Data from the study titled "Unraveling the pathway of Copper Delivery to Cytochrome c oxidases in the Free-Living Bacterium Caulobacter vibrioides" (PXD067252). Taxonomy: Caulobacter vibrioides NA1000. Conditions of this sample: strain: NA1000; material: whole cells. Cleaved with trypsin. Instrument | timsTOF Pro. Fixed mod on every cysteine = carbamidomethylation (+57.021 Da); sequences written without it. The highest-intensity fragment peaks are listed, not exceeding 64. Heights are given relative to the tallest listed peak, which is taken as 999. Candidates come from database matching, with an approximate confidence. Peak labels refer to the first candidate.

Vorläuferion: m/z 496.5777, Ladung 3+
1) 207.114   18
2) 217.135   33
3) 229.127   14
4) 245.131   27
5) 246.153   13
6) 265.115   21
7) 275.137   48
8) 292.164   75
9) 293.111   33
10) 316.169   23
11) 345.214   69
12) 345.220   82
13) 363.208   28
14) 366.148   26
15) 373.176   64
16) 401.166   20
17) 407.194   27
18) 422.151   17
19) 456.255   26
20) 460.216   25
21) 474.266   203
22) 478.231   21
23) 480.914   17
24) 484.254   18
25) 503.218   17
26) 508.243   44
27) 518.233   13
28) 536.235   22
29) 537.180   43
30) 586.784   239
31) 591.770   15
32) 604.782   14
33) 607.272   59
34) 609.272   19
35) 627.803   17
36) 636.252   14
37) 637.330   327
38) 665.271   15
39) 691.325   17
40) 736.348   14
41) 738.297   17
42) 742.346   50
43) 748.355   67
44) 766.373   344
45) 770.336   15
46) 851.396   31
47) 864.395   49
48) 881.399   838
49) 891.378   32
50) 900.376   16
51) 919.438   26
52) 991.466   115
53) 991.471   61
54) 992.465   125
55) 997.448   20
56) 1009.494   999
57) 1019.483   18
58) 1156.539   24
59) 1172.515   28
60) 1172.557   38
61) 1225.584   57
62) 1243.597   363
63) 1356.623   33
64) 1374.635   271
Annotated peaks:
ion	m/z
y2 +AR	246.153
y4 +EV	474.266
y5 +Y	637.330
y6 +E	766.373
y7 +D	881.399
y8 +K	1009.494
y9 +Y	1172.557
y9 2+	586.784
y10 +A	1243.597
y11 +M	1374.635
b2 +LM	245.131
b3 +A	316.169
b7	851.396
y2-NH3	229.127
y4-H2O	456.255
y6-H2O	748.355
y8-NH3	992.465
y10-H2O	1225.584
y11-H2O	1356.623
a2	217.135
internal-YK	292.164
internal-EY	293.111
internal-MAY	366.148
internal-YKD	407.194
internal-AYKD	478.231
internal-YKDE	536.235
internal-DEYE	537.180
Candidate sequences:
1. LMAYKDEYEVAR, 99%
Mods: none
Elemental formula: C66H102N16O21S
Calculated mass: 1486.7126 Da
Intensity explained: 79%
Protein: 2-oxoacid ferredoxin oxidoreductase Vor (vor, A0A0H3CCR2)
Residues: 994-1005